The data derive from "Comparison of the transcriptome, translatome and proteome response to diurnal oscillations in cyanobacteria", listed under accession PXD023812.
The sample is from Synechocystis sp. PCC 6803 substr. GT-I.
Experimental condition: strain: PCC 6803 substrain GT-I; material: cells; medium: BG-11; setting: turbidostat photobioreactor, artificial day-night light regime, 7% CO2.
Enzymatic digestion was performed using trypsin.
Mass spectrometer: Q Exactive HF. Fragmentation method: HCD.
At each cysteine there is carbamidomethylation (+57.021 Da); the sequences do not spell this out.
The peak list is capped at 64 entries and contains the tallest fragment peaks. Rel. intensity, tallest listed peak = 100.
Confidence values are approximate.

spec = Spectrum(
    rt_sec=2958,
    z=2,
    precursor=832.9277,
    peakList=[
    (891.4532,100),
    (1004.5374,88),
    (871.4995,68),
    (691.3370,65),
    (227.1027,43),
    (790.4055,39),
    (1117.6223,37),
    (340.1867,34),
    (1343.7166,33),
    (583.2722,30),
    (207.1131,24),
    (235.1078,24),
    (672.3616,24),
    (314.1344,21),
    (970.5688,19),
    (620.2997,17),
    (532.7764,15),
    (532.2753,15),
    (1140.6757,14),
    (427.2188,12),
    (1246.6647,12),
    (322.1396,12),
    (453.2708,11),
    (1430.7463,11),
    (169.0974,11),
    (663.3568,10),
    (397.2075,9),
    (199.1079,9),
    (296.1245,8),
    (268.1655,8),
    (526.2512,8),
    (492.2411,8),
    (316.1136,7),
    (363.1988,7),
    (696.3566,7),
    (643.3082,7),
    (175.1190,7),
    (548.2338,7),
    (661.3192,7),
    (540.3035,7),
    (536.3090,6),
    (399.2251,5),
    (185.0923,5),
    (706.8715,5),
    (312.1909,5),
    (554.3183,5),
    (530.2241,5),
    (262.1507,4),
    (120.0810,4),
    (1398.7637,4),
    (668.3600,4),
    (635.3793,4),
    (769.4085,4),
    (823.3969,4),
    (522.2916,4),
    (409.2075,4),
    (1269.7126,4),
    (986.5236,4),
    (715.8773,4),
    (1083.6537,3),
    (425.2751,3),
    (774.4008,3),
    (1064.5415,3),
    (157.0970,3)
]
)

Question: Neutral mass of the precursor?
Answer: Computed: 1663.841 Da. Method: (m/z − 1.00728) × 2.

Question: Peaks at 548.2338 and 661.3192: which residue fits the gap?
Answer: The gap equals 113.0854 and corresponds to leucine or isoleucine (L/I), which has a residue mass of 113.0841.

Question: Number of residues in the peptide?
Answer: 15 residues long.

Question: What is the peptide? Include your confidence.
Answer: SFSPEILTVAQETSR
Confidence in the match: 99%

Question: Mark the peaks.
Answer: {"891.4532": "y8", "1004.5374": "y9", "691.3370": "y6", "227.1027": "int(PE)", "790.4055": "y7", "1117.6223": "y10", "340.1867": "int(PEI)", "1343.7166": "y12", "207.1131": "a2", "235.1078": "b2", "672.3616": "y12²⁺", "314.1344": "int(SPE)", "620.2997": "y5", "427.2188": "int(SPEI)", "1246.6647": "y11", "322.1396": "b3", "453.2708": "int(PEIL)", "1430.7463": "y13", "663.3568": "y12-H2O²⁺", "199.1079": "int(PE-CO)", "296.1245": "int(SPE-H2O)", "492.2411": "y4", "363.1988": "y3", "643.3082": "b6-H2O", "175.1190": "y1", "548.2338": "b5", "661.3192": "b6", "185.0923": "int(SP)", "706.8715": "y13-H2O²⁺", "554.3183": "int(PEILT)", "530.2241": "b5-H2O", "262.1507": "y2", "120.0810": "F immonium", "986.5236": "y9-H2O", "715.8773": "y13²⁺", "774.4008": "b7", "157.0970": "int(SP-CO)"}